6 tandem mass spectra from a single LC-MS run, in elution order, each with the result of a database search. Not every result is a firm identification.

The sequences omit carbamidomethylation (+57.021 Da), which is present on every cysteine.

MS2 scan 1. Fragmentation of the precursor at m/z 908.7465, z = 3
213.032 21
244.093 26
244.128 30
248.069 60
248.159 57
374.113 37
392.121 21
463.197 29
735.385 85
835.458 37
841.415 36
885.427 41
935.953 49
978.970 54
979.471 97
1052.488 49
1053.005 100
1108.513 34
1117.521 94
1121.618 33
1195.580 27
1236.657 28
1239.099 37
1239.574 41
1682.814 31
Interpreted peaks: -
Peptide call: no peptide assigned

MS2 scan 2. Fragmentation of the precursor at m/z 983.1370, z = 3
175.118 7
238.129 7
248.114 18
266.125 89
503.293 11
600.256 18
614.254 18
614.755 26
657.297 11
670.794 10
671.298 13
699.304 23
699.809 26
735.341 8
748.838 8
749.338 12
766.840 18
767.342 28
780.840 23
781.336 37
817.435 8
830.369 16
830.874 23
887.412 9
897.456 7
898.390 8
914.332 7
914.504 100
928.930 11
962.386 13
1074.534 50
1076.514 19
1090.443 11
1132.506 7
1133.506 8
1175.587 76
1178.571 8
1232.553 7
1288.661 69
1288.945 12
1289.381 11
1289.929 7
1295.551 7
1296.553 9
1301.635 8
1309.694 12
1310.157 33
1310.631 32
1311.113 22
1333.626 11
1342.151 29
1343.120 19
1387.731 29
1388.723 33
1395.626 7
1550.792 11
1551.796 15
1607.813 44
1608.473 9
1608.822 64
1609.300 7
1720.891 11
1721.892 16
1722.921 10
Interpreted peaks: 175.118 y1 | 238.129 a3 | 248.114 b3-H2O | 266.125 b3 | 503.293 y5 | 614.254 b10²⁺ | 614.755 b10²⁺ M+1 | 670.794 b11²⁺ | 671.298 b11²⁺ M+1 | 699.304 b12²⁺ | 699.809 b12²⁺ M+1 | 780.840 b13²⁺ | 781.336 b13²⁺ M+1 | 830.369 b14²⁺ | 830.874 b14²⁺ M+1 | 914.504 y9 | 928.930 b16-NH3²⁺ | 1074.534 y10 | 1090.443 b9 | 1175.587 y11 | 1288.661 y12 | 1387.731 y13 | 1388.723 y13 M+1 | 1550.792 y14 | 1551.796 y14 M+1 | 1607.813 y15 | 1608.822 y15 M+1 | 1720.891 y16 | 1721.892 y16 M+1
Peptide call: AGHPFM[Oxidation]W[Trp->Kynurenin]NEHLGYVLTCPSNLGTGLR
Confidence in the match: doubtful, 35%
Other candidates: something else - leaning, 65%

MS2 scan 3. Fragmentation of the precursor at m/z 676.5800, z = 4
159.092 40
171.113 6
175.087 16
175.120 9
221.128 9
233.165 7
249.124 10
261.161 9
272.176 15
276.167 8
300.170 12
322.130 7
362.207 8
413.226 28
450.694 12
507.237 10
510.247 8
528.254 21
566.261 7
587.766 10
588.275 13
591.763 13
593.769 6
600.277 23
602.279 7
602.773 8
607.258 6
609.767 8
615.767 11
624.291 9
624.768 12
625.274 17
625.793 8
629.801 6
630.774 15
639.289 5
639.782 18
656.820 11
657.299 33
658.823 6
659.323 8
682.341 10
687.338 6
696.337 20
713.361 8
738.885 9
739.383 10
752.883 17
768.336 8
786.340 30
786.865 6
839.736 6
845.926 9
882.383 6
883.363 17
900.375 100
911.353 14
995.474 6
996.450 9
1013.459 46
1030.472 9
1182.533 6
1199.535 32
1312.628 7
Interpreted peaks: 159.092 W immonium | 171.113 b2 | 175.120 y1 | 221.128 int TF-CO | 233.165 int FL-CO | 249.124 int TF | 261.161 int FL | 272.176 int IW-CO | 276.167 y2 | 300.170 int IW | 362.207 int TFL | 413.226 y3 | 450.694 y7²⁺ | 507.237 y8²⁺ | 510.247 b4 | 528.254 y4 | 566.261 b9²⁺ | 591.763 y9-NH3²⁺ | 600.277 y9²⁺ | 607.258 b5-NH3 | 624.291 b5 | 639.289 y5-H2O | 656.820 y10²⁺ | 657.299 y5 | 687.338 b11-H2O²⁺ | 696.337 b11²⁺ | 713.361 y11²⁺ | 752.883 b12²⁺ | 768.336 y6-H2O | 786.340 y6 | 845.926 b13²⁺ | 883.363 y7-NH3 | 900.375 y7 | 996.450 y8-NH3 | 1013.459 y8 | 1030.472 b8 | 1182.533 y9-NH3 | 1199.535 y9 | 1312.628 y10
Peptide call: GIW[Oxidation]HNYDKTFLIWINEEDHTR
Confidence in the match: leaning, 65%
Other candidates: GIWH[Oxidation]NYDKTFLIWINEEDHTR - doubtful, 10%; something else - doubtful, 25%
The fragments leave the site open.

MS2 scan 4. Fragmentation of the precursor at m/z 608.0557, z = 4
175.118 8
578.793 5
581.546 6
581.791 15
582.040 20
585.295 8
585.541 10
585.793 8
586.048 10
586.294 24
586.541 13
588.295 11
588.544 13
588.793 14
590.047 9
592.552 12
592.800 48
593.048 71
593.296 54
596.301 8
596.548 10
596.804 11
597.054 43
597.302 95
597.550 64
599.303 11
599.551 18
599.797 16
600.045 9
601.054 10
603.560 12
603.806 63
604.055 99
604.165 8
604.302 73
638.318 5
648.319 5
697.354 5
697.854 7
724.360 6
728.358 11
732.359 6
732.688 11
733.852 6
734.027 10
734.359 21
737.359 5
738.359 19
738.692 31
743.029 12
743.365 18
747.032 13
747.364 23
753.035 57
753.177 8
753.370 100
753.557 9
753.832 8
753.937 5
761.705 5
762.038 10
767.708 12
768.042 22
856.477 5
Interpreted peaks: -
Peptide call: no reliable match

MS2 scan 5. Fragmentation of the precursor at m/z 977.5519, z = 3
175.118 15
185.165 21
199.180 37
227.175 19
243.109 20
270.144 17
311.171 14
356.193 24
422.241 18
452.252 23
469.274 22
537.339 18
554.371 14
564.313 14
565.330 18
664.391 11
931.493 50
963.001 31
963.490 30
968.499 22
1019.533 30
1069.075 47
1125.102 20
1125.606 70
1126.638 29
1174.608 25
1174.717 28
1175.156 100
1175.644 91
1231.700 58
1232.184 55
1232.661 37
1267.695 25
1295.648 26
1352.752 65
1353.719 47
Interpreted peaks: -
Peptide call: no peptide assigned

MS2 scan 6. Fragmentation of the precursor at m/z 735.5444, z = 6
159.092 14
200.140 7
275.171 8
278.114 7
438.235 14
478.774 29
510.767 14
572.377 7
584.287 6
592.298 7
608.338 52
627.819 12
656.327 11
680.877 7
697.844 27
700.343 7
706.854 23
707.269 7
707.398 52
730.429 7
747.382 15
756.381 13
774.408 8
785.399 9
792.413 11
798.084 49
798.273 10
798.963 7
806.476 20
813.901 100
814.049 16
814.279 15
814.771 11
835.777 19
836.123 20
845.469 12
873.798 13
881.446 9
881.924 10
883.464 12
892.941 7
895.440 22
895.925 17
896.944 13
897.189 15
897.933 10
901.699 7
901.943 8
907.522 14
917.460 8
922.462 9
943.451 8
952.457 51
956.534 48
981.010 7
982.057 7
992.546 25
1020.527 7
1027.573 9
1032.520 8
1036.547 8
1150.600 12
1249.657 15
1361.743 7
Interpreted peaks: 159.092 W immonium | 275.171 y2 | 278.114 int YN | 438.235 y3 | 510.767 b9²⁺ | 584.287 b5 | 592.298 b10²⁺ | 608.338 y5 | 627.819 b11²⁺ | 656.327 b12²⁺ | 680.877 y12²⁺ | 697.844 b13-H2O²⁺ | 706.854 b13²⁺ | 707.398 y6 | 747.382 b14-H2O²⁺ | 756.381 b14²⁺ | 774.408 y20³⁺ | 798.084 y21³⁺ | 806.476 y7 | 813.901 b15²⁺ | 835.777 y22³⁺ | 873.798 y23³⁺ | 883.464 b8 | 895.440 b16²⁺ | 907.522 y8 | 943.451 b17-H2O²⁺ | 952.457 b17²⁺ | 981.010 y17²⁺ | 1020.527 b9 | 1036.547 y9 | 1150.600 y10
Peptide call: VEAHFSLVHYAGTVDYNIAGW[Trp->Kynurenin]LDKNKDPLNETVVGLYQK
Confidence in the match: leaning, 80%
Other candidates: something else - doubtful, 20%

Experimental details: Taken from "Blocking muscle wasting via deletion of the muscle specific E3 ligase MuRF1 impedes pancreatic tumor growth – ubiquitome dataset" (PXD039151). The biological material was derived from Mus musculus. Tibialis anterior muscles pooled per group (3-6 mice), proteins extracted and trypsin digested, diGly (K-ε-GG) peptides enriched with the PTMScan Ubiquitin Remnant Motif kit, LC-MS/MS on Orbitrap Fusion Lumos. The sample: material: tibialis anterior muscle (pooled); extract: diGly (K-ε-GG) ubiquitin remnant peptide enrichment. Protein cleavage by trypsin. Instrument = Orbitrap Fusion Lumos; fragmentation = HCD.